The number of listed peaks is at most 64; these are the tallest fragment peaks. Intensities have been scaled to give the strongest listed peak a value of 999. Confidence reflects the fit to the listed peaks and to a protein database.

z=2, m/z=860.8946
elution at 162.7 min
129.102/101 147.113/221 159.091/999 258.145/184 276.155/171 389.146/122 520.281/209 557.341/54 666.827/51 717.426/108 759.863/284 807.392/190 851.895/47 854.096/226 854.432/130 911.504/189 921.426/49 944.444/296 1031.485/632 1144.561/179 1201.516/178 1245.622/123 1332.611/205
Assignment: SDWSTLSHTADMLEK
Posterior probability: 0.99
PTMs: none | Chemical formula: C73H113N19O27S | Explained intensity: 81% | Backbone bonds with an ion: 10 of 14 | Neutral mass: 1719.775 Da | Residues whose order the peaks leave open: S1-D2, T9-D11, M12-L13
Fragment assignments: 159.091 is imm. W | 1031.485 is y9 | 944.444 is y8 | 759.863 is y13²⁺ | 147.113 is y1 | 520.281 is y4 | 807.392 is y7 | 258.145 is y2-H2O | 1144.561 is y10 | 1201.516 is b11 | 276.155 is y2 | 1245.622 is y11 | 389.146 is b3 | 129.102 is y1-H2O | 666.827 is y12²⁺ | 851.895 is prec-H2O²⁺

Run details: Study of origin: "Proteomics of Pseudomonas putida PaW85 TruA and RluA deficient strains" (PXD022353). Biological source: Pseudomonas putida KT2440. Experimental condition: strain: PaW85 (KT2440 isogenic); material: whole cells; genotype: truA deletion; medium: M9 glucose + casamino acids; time: mid-log phase. Digest: trypsin. Spectrometer: LTQ Orbitrap XL.